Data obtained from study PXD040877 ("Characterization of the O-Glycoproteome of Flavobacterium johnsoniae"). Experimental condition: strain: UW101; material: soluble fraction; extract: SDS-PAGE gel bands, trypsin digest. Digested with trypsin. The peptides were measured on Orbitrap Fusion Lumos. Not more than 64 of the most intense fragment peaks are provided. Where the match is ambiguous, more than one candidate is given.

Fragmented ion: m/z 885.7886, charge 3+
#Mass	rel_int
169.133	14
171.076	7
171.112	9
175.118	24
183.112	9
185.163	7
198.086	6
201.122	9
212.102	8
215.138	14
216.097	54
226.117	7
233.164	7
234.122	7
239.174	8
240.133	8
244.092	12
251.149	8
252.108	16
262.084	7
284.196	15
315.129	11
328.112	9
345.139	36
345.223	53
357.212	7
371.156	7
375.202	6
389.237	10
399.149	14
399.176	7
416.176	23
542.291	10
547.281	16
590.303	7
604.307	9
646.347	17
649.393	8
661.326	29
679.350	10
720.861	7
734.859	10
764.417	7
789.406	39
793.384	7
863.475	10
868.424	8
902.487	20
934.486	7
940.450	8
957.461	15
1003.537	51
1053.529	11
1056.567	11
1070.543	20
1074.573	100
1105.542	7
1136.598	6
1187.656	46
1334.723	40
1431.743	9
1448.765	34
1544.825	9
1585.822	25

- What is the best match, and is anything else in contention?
  #1 TNEAIDKNAIHNFIATLE(+14.02)VSDAVR (90%)

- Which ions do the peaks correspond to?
  y1 = 175.12; y3 = 345.22; y5 = 547.28; y6 = 646.35; y7 = 789.41; y8 = 902.49; y9 = 1003.54; y10 = 1074.57; y11 = 1187.66; y12 = 1334.72; y13 = 1448.77; y14 = 1585.82; b2 = 216.10; b3 = 345.14; b4 = 416.18; b9 = 957.46; b10 = 1070.54; b11 2+ = 604.31; b12 2+ = 661.33; b13 2+ = 734.86; y10-H2O = 1056.57; y13-NH3 = 1431.74; b2-H2O = 198.09; b3-NH3 = 328.11; b4-NH3 = 399.15; internal-AV = 171.11; internal-TL = 215.14; internal-NE = 244.09; internal-IH = 251.15; internal-HN = 252.11; internal-NEA = 315.13; internal-IDK = 357.21; internal-NFI = 375.20; internal-HNF = 399.18

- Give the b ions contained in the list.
  b2, b3, b4, b9, b10, b11, b12 and b13.

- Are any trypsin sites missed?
  1 missed, following K7.

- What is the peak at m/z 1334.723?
  Ion y12 is the peak at m/z 1334.723: the last 12 residues (FIATLEVSDAVR), charge 1+.